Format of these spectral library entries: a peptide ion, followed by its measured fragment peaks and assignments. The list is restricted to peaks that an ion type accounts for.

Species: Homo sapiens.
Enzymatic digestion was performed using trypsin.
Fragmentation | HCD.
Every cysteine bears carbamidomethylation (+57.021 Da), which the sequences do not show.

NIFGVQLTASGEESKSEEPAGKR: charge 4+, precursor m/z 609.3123
{101.07, 15} = immonium Q
{102.06, 7} = immonium E
{120.08, 26} = immonium F
{129.10, 19} = int GV-CO
{157.10, 7} = int GV
{175.12, 9} = y1
{200.14, 100} = a2
{205.10, 10} = int FG
{228.13, 33} = b2
{285.16, 10} = int GVQ
{304.17, 8} = int FGV
{432.23, 12} = b4
{528.33, 19} = y5
{544.79, 7} = y10++
{702.34, 19} = y13++
{736.37, 7} = y21+++
{745.86, 36} = y14++
{781.38, 29} = y15++
{831.90, 50} = y16++
{873.45, 15} = y8
{888.44, 28} = y17++
{943.96, 13} = y18-NH3++
{952.47, 16} = y18++
Probability correct: 0.99

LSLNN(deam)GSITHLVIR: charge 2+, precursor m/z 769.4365
{173.13, 33} = a2
{175.12, 42} = y1
{201.12, 48} = b2
{288.20, 29} = y2
{296.20, 31} = b3-H2O
{387.27, 38} = y3
{498.30, 39} = y9++
{500.35, 20} = y4
{555.82, 43} = y10++
{604.33, 21} = y11-NH3++
{612.84, 52} = y11++
{637.41, 41} = y5
{669.38, 29} = y12++
{712.90, 23} = y13++
{738.47, 67} = y6
{760.93, 18} = parent-NH3++
{851.54, 31} = y7
{938.58, 32} = y8
{995.60, 97} = y9
{1110.62, 100} = y10
{1207.64, 22} = y11-NH3
{1224.67, 61} = y11
Probability correct: 0.99

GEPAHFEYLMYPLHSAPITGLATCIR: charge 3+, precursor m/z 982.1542
{110.07, 73} = immonium H
{136.08, 20} = immonium Y
{175.12, 8} = y1
{225.10, 8} = int HS
{284.12, 8} = b3
{306.16, 9} = int PAH
{464.23, 8} = a5
{492.22, 17} = b5
{639.29, 12} = b6
{698.87, 22} = y13++
{790.42, 10} = y7
{803.94, 15} = y15++
{877.90, 8} = b15-H2O++
{886.91, 8} = b15++
{891.47, 13} = y8
{913.42, 11} = b16-H2O++
{920.13, 18} = y24+++
{922.42, 9} = b16++
{1044.48, 11} = b9
{1101.61, 100} = y10
{1172.65, 26} = y11
{1175.51, 12} = b10
{1227.13, 17} = y21++
{1259.68, 41} = y12
{1338.58, 19} = b11
{1396.74, 8} = y13
{1548.72, 8} = b13
{1606.87, 11} = y15
Probability correct: 0.99

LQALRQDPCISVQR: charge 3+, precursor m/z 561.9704
{175.12, 18} = y1
{225.12, 16} = b2-NH3
{242.15, 28} = b2
{258.09, 5} = int PC
{286.15, 5} = y2-NH3
{303.18, 5} = y2
{313.19, 7} = b3
{402.25, 6} = y3
{430.23, 7} = y7++
{489.28, 37} = y4
{513.28, 5} = int LRQD
{602.36, 19} = y5
{686.36, 14} = y11++
{721.88, 100} = y12++
{762.39, 11} = y6
{777.40, 19} = y13-NH3++
{785.91, 23} = y13++
{825.46, 19} = b7
{859.44, 52} = y7
Probability correct: 0.99